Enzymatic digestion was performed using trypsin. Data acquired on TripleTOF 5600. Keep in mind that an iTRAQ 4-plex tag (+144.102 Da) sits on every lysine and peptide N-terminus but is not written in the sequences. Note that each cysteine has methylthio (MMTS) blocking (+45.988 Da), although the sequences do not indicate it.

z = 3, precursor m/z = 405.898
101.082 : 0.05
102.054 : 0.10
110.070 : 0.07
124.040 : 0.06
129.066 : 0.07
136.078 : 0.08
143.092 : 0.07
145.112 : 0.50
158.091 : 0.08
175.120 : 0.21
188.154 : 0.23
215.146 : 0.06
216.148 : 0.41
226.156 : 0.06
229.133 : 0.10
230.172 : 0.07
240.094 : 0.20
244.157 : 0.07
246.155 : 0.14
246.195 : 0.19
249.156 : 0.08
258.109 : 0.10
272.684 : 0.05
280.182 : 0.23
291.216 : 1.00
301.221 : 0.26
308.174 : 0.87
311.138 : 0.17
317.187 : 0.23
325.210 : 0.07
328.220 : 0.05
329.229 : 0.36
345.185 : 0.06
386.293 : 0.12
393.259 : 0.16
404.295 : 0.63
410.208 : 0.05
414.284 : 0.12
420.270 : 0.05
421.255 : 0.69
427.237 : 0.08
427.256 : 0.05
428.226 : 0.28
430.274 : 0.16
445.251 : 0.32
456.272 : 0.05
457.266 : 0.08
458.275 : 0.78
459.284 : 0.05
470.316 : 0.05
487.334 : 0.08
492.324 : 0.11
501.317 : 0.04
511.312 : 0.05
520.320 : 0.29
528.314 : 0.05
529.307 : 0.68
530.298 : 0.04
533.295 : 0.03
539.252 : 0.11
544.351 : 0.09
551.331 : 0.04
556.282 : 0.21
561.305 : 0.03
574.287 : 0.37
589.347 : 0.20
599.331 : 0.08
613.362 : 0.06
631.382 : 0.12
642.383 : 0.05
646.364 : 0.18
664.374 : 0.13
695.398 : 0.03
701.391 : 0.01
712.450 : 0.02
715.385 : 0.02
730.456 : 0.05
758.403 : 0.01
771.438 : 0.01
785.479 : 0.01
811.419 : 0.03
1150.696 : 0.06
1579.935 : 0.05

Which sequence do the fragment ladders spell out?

Charge 3+ and m/z 405.898 put the neutral mass of the precursor at 1214.672 Da.

y-ion ladder, read starting at the C-terminus, from H2O plus a proton (19.018):
y1 175.120: +156.102 = R
y2 246.155: +71.035 = A
y3 317.187: +71.032 = A
y4 445.251: +128.064 = Q
y5 574.287: +129.036 = E
y7 758.403: +184.116 = tentatively A + L/I, order unknown
From the last y ion up to MH+: 457.28 = a gap, left open

b ions: N-terminus first, starting mass one proton (1.007):
b1 216.148: +215.141 = A with the terminal +144.10
b2 329.229: +113.081 = L/I
b3 458.275: +129.046 = E
b4 529.307: +71.032 = A
b5 642.383: +113.076 = L/I
b6 771.438: +129.055 = E

Peptide matched to the spectrum: AIEAIEQAAR, computed mass 1214.674 Da. Caveat: nothing in these steps tells L from I.

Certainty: 99%
Peak assignments:
ion	m/z
immonium E	102.054
y1-NH3	158.091
y1	175.120
a1	188.154
b1	216.148
y2-NH3	229.133
y2	246.155
y3	317.187
b2	329.229
y4-H2O	427.237
internal-IEAI	427.256
y4-NH3	428.226
a3	430.274
y4	445.251
b3	458.275
b4	529.307
y5-H2O	556.282
y5	574.287
b5	642.383
y7	758.403
b6	771.438